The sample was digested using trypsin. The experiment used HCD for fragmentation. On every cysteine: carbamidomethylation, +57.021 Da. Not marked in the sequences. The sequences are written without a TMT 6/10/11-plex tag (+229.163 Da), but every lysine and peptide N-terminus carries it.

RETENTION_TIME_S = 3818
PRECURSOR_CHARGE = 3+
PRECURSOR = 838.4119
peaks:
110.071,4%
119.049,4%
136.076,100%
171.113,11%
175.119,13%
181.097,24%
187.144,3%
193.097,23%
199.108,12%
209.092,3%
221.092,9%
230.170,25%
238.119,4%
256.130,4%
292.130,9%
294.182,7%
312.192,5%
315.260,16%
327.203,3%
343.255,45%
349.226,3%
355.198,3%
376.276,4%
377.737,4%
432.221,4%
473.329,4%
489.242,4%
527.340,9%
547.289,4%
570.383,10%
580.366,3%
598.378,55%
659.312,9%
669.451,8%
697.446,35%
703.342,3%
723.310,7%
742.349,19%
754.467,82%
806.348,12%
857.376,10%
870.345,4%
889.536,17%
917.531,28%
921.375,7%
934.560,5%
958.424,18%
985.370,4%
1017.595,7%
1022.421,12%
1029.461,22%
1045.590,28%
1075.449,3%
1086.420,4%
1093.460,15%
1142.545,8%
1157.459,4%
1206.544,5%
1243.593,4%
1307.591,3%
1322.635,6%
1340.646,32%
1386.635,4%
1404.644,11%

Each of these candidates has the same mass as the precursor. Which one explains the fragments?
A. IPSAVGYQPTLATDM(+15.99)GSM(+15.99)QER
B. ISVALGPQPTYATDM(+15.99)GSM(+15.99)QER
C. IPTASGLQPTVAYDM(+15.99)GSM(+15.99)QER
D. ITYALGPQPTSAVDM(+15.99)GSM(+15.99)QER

Answer: A (IPSAVGYQPTLATDM(+15.99)GSM(+15.99)QER).

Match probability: 99%
Matched peaks: [(136.076, "immonium Y"), (754.467, "b6"), (598.378, "b4"), (343.255, "b1"), (697.446, "b5"), (917.531, "b7"), (1045.590, "b8"), (230.170, "cleaved tag"), (181.097, "internal PT-H2O"), (193.097, "internal GY-CO"), (958.424, "y17^2"), (889.536, "a7"), (315.260, "a1"), (1093.460, "y10-CH4SO"), (175.119, "y1"), (1022.421, "y9-CH4SO"), (199.108, "internal PT"), (806.348, "y7-CH4SO"), (1404.644, "y13-CH4SO"), (171.113, "internal AV"), (570.383, "a4"), (659.312, "y6-CH4SO"), (221.092, "internal GY"), (527.340, "b3"), (292.130, "internal YQ"), (669.451, "a5"), (921.375, "y8-CH4SO"), (294.182, "internal PTL-H2O"), (723.310, "y6"), (1017.595, "a8"), (1206.544, "y11-CH4SO"), (312.192, "internal PTL"), (1086.420, "y9"), (1157.459, "y10"), (432.221, "y3"), (870.345, "y7"), (256.130, "internal PSA"), (238.119, "internal PSA-H2O"), (985.370, "y8"), (355.198, "internal PSAV"), (1307.591, "y12-CH4SO"), (580.366, "b4-H2O")]